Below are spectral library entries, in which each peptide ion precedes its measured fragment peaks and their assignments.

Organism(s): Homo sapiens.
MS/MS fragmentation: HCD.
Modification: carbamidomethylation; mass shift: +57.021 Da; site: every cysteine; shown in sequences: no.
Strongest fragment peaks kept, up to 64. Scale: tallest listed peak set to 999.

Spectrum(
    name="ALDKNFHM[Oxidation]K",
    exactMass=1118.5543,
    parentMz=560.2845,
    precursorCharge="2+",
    mz=[129.102, 130.087, 143.119, 147.113, 157.134, 175.119, 185.129, 201.125, 212.140, 221.104, 226.119, 229.119, 230.150, 244.129, 276.139, 285.103, 285.135, 294.148, 300.155, 316.163, 367.210, 370.199, 378.711, 398.744, 399.178, 399.717, 409.232, 410.711, 413.715, 427.221, 431.207, 436.225, 468.223, 479.240, 485.742, 492.767, 497.761, 514.278, 516.334, 524.286, 524.766, 527.270, 528.286, 530.300, 542.296, 578.276, 610.310, 611.297, 614.304, 628.320, 642.299, 689.362, 692.319, 725.337, 756.418, 781.401, 789.334, 798.427, 820.416, 826.421, 853.434, 871.442, 909.462, 935.443],
    intensity=[490, 62, 75, 148, 999, 190, 285, 46, 75, 71, 184, 79, 202, 179, 72, 47, 81, 342, 79, 57, 163, 53, 153, 42, 89, 200, 49, 106, 159, 49, 180, 169, 194, 47, 49, 147, 55, 138, 44, 50, 155, 81, 368, 44, 56, 89, 41, 42, 122, 318, 169, 92, 178, 94, 162, 47, 55, 164, 102, 148, 76, 585, 49, 253],
    assignment=["y1-H2O", "y1-NH3", "", "y1", "a2", "", "b2", "", "", "", "", "", "y2-CH4SO", "", "y2-H2O", "", "", "y2", "b3", "", "y3-CH4SO", "", "y6-CH4SO^2", "", "int. NFH", "", "", "y6^2", "b7^2", "", "y3", "y7-CH4SO^2", "y7^2", "", "", "y8-CH4SO^2", "", "y4-CH4SO", "", "b5-H2O", "y8^2", "int. KNFH", "prec-CH4SO^2", "", "b5", "y4", "", "", "", "y5-CH4SO", "", "b6", "y5", "", "y6-CH4SO", "", "", "a7", "y6", "b7", "", "y7-CH4SO", "b8-CH4SO", "y7"]
)
Est. probability: 99%

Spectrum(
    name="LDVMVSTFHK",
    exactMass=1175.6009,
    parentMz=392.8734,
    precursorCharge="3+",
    mz=[104.053, 110.071, 120.080, 125.107, 127.086, 129.102, 130.065, 130.086, 133.127, 142.086, 147.113, 149.023, 155.117, 156.077, 158.099, 169.096, 169.133, 173.128, 181.139, 183.112, 187.107, 201.123, 203.120, 207.113, 207.672, 215.102, 229.118, 231.115, 266.160, 284.171, 285.133, 288.198, 293.177, 301.119, 328.186, 346.141, 351.244, 386.183, 425.719, 431.236, 438.275, 445.214, 458.766, 473.214, 476.325, 480.314, 481.261, 491.218, 524.248, 525.242, 532.283, 544.283, 566.266, 585.343, 596.286, 619.317, 623.343, 654.366, 672.375, 682.359, 718.385, 722.418, 849.420, 853.448],
    intensity=[260, 342, 526, 31, 28, 42, 124, 46, 97, 38, 41, 124, 274, 33, 80, 38, 35, 362, 115, 195, 885, 513, 519, 90, 35, 337, 151, 166, 124, 258, 111, 42, 45, 28, 307, 118, 133, 28, 34, 108, 469, 78, 31, 39, 27, 27, 84, 34, 47, 35, 145, 30, 28, 999, 111, 462, 215, 87, 985, 90, 344, 142, 276, 165],
    assignment=["Imm-M", "Imm-H", "Imm-F", "", "", "y1-H2O", "", "y1-NH3", "", "", "y1", "", "", "", "", "", "", "", "", "", "", "a2", "", "", "", "", "b2", "", "y2-H2O", "y2", "", "", "", "", "b3", "int. DVM", "", "int. TFH", "", "y3", "", "", "", "int. STFH", "", "", "", "", "", "", "y4", "", "", "", "", "y5", "", "", "", "", "y6", "", "y7", ""]
)
Est. probability: 99%

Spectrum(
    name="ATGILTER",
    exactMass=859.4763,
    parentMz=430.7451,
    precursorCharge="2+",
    mz=[110.060, 120.081, 127.087, 143.118, 145.097, 151.050, 155.081, 159.076, 167.081, 169.061, 171.113, 173.092, 175.119, 208.953, 212.103, 230.113, 233.165, 236.139, 244.165, 254.149, 259.650, 264.134, 272.160, 282.144, 287.135, 297.192, 298.176, 304.161, 315.203, 325.187, 343.197, 377.218, 378.206, 382.208, 385.246, 388.182, 395.229, 405.209, 410.276, 411.260, 421.740, 428.286, 438.271, 456.283, 471.293, 500.283, 501.272, 518.293, 582.325, 631.377, 670.385, 688.398, 771.430, 789.445, 799.429],
    intensity=[51, 20, 53, 121, 258, 12, 64, 16, 17, 12, 24, 232, 114, 15, 205, 46, 24, 52, 10, 20, 10, 10, 40, 17, 10, 60, 12, 53, 200, 24, 57, 16, 17, 11, 12, 19, 13, 397, 12, 10, 34, 19, 13, 11, 18, 55, 31, 959, 19, 117, 16, 999, 12, 34, 50],
    assignment=["", "", "", "int. GI-CO", "a2", "", "b2-H2O", "int. TG", "", "", "int. GI", "b2", "y1", "", "b3-H2O", "b3", "", "", "", "int. TGI-H2O", "y4^2", "", "int. TGI", "", "y2-NH3", "", "", "y2", "a4", "b4-H2O", "b4", "", "", "", "int. TGIL", "y3-NH3", "y7^2", "y3", "", "", "prec-H2O^2", "a5", "b5-H2O", "b5", "", "y4-H2O", "y4-NH3", "y4", "", "y5", "y6-H2O", "y6", "y7-H2O", "y7", ""]
)
Est. probability: 99%

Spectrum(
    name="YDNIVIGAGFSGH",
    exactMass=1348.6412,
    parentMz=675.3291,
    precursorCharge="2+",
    mz=[110.072, 120.081, 129.103, 130.086, 136.076, 143.118, 147.113, 156.077, 159.091, 169.133, 173.129, 175.119, 183.113, 185.165, 199.181, 200.139, 201.124, 213.099, 213.160, 227.175, 228.135, 230.077, 233.092, 251.103, 256.202, 279.098, 284.160, 284.197, 300.130, 327.203, 333.151, 343.161, 365.146, 383.263, 393.140, 425.205, 442.231, 443.187, 447.196, 461.203, 472.270, 478.230, 490.281, 504.220, 506.218, 508.291, 560.273, 575.253, 599.304, 605.296, 621.315, 632.278, 639.332, 657.341, 703.353, 745.362, 759.342, 844.431, 867.418, 935.497, 955.458, 966.482, 1065.553, 1068.540],
    intensity=[315, 266, 213, 81, 999, 636, 91, 806, 106, 64, 141, 152, 84, 86, 76, 363, 140, 505, 103, 84, 191, 193, 86, 165, 833, 627, 101, 423, 609, 92, 68, 193, 76, 68, 974, 84, 74, 111, 202, 200, 97, 383, 486, 360, 201, 231, 174, 145, 333, 94, 69, 800, 176, 407, 94, 615, 105, 413, 77, 217, 236, 109, 208, 86],
    assignment=["Imm-H", "Imm-F", "", "", "Imm-Y", "", "", "y1", "", "", "", "", "", "int. IV-CO", "", "int. NI-CO", "", "y2", "int. IV", "", "int. NI", "int. DN", "", "a2", "", "b2", "", "", "y3", "int. NIV", "", "int. DNI", "a3", "int. IVIG", "b3", "", "int. DNIV", "", "y4", "", "", "", "", "y5", "", "", "", "y6", "", "b5", "", "y7", "", "", "", "y8", "", "y9", "", "", "", "", "", ""]
)
Est. probability: 99%

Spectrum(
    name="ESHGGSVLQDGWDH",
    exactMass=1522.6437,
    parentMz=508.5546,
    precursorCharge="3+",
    mz=[110.072, 120.081, 129.102, 131.118, 136.076, 156.077, 159.091, 175.119, 181.061, 223.108, 225.098, 225.123, 226.082, 227.066, 235.108, 242.150, 244.091, 253.093, 262.151, 271.103, 313.649, 330.953, 336.130, 346.929, 357.177, 364.939, 370.143, 370.190, 405.209, 424.160, 430.932, 442.173, 448.943, 450.176, 457.182, 468.188, 470.169, 496.193, 514.205, 518.295, 519.194, 525.242, 537.206, 555.214, 584.211, 602.220, 608.278, 611.221, 618.263, 626.286, 629.231, 636.274, 639.309, 654.284, 669.332, 722.255, 729.374, 739.272, 740.264, 749.358, 757.289, 767.368, 796.369, 870.379],
    intensity=[200, 109, 110, 47, 37, 562, 50, 38, 38, 60, 38, 48, 39, 86, 45, 182, 94, 145, 46, 438, 50, 50, 48, 129, 56, 52, 107, 82, 38, 51, 104, 60, 323, 54, 101, 61, 50, 39, 567, 74, 133, 98, 215, 136, 114, 40, 81, 98, 278, 94, 969, 852, 38, 999, 81, 84, 38, 139, 752, 140, 147, 352, 41, 43],
    assignment=["Imm-H", "", "", "", "", "y1", "Imm-W", "", "", "", "int. SH", "", "", "", "", "int. LQ", "int. QD", "y2-H2O", "", "y2", "", "", "b3-H2O", "", "int. LQD", "", "y6-H2O^2", "", "", "", "", "", "", "b5-H2O", "y3", "b5", "", "y4-H2O", "y4", "", "", "", "b6-H2O", "b6", "", "", "", "y5-H2O", "", "a7", "y5", "b7-H2O", "", "b7", "", "", "", "y6-H2O", "y6-NH3", "b8-H2O", "y6", "b8", "", "y7"]
)
Est. probability: 99%